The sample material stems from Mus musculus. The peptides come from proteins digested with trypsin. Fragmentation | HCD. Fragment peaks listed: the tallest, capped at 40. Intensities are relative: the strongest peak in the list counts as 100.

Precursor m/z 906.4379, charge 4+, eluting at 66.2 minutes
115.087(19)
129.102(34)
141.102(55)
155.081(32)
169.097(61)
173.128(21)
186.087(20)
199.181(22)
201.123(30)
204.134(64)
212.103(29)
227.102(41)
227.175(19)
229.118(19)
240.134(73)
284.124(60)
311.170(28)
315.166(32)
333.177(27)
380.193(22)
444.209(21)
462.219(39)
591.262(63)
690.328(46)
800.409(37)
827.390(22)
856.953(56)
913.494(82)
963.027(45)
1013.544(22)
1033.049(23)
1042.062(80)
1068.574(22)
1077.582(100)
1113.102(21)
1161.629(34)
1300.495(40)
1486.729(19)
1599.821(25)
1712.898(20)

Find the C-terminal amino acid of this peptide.
K, that is, lysine.

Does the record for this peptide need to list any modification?
Yes, it is modified: carbamidomethylation on C1 and carbamidomethylation on C10.

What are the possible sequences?
  C(cam)VGPEVENAC(cam)ANPAAGTVILLENLRFHVEEEGK: 0.90

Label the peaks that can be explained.
129.102  y1-H2O
141.102  internal PA-CO
155.081  internal GP
169.097  internal PA
173.128  internal TV-CO
186.087  internal NA
199.181  internal IL-CO
201.123  internal TV
204.134  y2
212.103  internal NP
227.102  internal PE
227.175  internal IL
229.118  internal EV
240.134  internal PAA
284.124  internal GPE
315.166  y3-H2O
333.177  y3
444.209  y4-H2O
462.219  y4
591.262  y5
690.328  y6
800.409  y13^2+
827.390  y7
856.953  y14^2+
913.494  y15^2+
963.027  y16^2+
1013.544  y17^2+
1033.049  y18-H2O^2+
1042.062  y18^2+
1068.574  y19-H2O^2+
1077.582  y19^2+
1113.102  y20^2+
1161.629  y21^2+
1486.729  y12
1599.821  y13
1712.898  y14

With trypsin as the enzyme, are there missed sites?
Count: 1. Location: after R25.

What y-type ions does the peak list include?
y2, y3, y4, y5, y6, y7, y12, y13, y14, y15, y16, y17, y18, y19, y20 and y21.

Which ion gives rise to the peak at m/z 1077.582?
The m/z 1077.582 peak is y19^2+, meaning the last 19 residues (AGTVILLENLRFHVEEEGK), charge 2+.

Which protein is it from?
Phosphoglycerate kinase 1 (Pgk1, P09411), residues 99 to 131.